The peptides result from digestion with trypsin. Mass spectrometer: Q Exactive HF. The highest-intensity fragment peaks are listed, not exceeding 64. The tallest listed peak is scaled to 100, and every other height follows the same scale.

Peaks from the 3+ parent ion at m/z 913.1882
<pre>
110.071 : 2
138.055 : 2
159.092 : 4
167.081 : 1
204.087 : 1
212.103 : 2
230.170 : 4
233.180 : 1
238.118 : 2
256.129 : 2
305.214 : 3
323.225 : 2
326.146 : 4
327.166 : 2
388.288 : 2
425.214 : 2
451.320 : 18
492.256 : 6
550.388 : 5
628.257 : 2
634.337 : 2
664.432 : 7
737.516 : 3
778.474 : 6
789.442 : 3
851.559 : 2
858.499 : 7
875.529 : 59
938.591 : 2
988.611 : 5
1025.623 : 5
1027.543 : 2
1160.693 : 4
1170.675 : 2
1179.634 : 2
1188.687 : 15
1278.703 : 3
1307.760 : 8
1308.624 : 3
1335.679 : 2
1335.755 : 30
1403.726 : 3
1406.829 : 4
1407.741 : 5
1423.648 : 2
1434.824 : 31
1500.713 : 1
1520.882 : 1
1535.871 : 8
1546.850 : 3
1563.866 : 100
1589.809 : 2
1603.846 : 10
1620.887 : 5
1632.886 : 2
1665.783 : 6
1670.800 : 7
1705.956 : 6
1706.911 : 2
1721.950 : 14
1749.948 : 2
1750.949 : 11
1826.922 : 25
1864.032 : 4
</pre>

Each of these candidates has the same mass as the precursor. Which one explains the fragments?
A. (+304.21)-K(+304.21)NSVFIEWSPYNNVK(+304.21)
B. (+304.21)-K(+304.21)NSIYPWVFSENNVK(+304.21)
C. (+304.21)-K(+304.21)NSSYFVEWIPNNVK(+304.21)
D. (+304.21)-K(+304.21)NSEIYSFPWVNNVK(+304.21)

C
Series b and y, matched ions: 7 for A, 7 for B, 15 for C and 10 for D.

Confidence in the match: 99%
Fragment annotation: 451.320 y1 +K(+304.21), 550.388 y2 +V, 664.432 y3 +N, 778.474 y4 +N, 875.529 y5 +P, 988.611 y6 +I, 737.516 b1 +(+304.21)-K(+304.21), 851.559 b2 +N, 938.591 b3 +S, 1025.623 b4 +S, 1188.687 b5 +Y, 1335.755 b6 +F, 1434.824 b7 +V, 1563.866 b8 +E, 1749.948 b9 +W, 858.499 y5-NH3, 1170.675 b5-H2O, 1546.850 b8-NH3, 1160.693 a5, 1307.760 a6, 1406.829 a7, 1535.871 a8, 1721.950 a9, 212.103 PN internal, 326.146 PNN internal, 425.214 PNNV internal, 159.092 immonium W, 305.214 intact tag